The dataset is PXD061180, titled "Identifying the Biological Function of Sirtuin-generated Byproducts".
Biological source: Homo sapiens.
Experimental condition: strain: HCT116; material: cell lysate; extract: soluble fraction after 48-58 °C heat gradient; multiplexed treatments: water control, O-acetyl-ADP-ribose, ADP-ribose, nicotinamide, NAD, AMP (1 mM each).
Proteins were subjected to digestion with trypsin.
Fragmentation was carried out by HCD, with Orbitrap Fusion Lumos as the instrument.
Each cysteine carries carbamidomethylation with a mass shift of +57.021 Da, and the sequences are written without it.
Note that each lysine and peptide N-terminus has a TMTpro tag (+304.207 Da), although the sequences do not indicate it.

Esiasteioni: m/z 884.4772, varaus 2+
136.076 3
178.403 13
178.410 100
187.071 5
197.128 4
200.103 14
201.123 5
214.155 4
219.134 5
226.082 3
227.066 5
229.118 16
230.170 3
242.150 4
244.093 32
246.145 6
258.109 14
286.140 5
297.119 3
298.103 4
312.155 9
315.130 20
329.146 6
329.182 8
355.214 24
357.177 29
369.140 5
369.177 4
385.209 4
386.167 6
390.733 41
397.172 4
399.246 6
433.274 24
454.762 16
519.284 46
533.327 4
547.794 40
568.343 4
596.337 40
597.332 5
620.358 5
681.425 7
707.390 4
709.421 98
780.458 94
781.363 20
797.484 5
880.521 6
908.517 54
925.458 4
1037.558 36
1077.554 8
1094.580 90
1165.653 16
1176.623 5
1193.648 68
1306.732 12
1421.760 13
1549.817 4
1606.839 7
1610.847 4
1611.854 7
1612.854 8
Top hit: QYLAQEGVIDQIS (prob. 0.99)
Elemental formula: C72[13C]7H127N17[15N]2O26; Calculated mass: 1766.9375 Da; Mass error: +1.3 ppm; Matched intensity: 65%; Cleavages seen: 11 of 12; Protein: 26S proteasome non-ATPase regulatory subunit 5 (PSMD5, Q16401); Residues: 242-254; Termini: one end was not made by the enzyme
Annotated peaks:
mz,ion
136.076,imm(Y)
187.071,EG internal
200.103,AQ internal
201.123,y2-H2O+
214.155,QI-CO internal
219.134,y2+
229.118,ID internal
242.150,QI internal
244.093,DQ internal
258.109,QE internal
286.140,EGV internal
297.119,QEG-H2O internal
315.130,QEG internal
329.146,AQE internal
329.182,y3-H2O+
357.177,IDQ internal
385.209,GVID internal
386.167,AQEG internal
433.274,b1+
568.343,a2+
596.337,b2+
681.425,a3+
709.421,b3+
780.458,b4+
880.521,a5+
908.517,b5+
1037.558,b6+
1077.554,b7-NH3+
1094.580,b7+
1165.653,a8+
1176.623,b8-NH3+
1193.648,b8+
1306.732,b9+
1421.760,b10+
1549.817,b11+